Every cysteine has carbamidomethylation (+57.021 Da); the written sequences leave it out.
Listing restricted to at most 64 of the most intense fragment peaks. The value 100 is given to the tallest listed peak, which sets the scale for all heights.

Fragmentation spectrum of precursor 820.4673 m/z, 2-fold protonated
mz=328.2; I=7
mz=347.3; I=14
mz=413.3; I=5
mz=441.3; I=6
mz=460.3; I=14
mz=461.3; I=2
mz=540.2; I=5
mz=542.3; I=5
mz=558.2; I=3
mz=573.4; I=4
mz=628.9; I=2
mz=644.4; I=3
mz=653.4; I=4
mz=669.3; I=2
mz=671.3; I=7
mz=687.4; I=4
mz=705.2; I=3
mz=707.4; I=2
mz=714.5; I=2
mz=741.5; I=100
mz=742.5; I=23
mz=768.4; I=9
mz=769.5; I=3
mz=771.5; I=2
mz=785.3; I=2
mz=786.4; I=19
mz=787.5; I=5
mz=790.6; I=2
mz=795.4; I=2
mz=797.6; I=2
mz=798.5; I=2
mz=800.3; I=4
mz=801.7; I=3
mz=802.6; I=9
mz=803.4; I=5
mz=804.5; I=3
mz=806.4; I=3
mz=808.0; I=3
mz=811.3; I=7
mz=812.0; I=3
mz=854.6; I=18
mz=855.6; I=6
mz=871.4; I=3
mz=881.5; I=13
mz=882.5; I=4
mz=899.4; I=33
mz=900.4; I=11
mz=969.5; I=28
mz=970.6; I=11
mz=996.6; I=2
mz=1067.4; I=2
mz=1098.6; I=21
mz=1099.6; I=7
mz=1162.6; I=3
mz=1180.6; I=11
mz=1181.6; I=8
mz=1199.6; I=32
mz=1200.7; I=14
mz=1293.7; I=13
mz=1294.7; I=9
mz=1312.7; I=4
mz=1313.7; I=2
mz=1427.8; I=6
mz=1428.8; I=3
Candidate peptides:
1. VIDITEDLPALITAR (confidence 0.99)
Modified residues: none
Chemical formula: C73H126N18O24
Theoretical neutral mass: 1638.9192 Da
Bonds covered: 11 of 14
Stretches of unproven order: V1-I2, T13-R15
Fragment matches:
y3: 347.3
y4: 460.3
y5: 573.4
y6: 644.4
y7: 741.5
y8: 854.6
y9: 969.5
y10: 1098.6
y11: 1199.6
y12: 1312.7
y13: 1427.8
y13^2: 714.5
b3: 328.2
b4: 441.3
b5: 542.3
b6: 671.3
b7: 786.4
b8: 899.4
b9: 996.6
b10: 1067.4
b11: 1180.6
b12: 1293.7
b6-H2O: 653.4
b7-H2O: 768.4
b8-H2O: 881.5
b11-H2O: 1162.6
a4: 413.3
a8: 871.4
y4 M+1: 461.3
y7 M+1: 742.5
b7-H2O M+1: 769.5
b7 M+1: 787.5
y8 M+1: 855.6
b8-H2O M+1: 882.5
b8 M+1: 900.4
y9 M+1: 970.6
y10 M+1: 1099.6
y11 M+1: 1200.7
y12 M+1: 1313.7
y13 M+1: 1428.8

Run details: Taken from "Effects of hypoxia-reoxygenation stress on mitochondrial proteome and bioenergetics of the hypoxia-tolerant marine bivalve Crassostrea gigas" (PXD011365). The sample is from Magallana gigas. Digestion: trypsin. The experiment used CID for fragmentation. The fragment scans are low resolution (about ±0.5 m/z).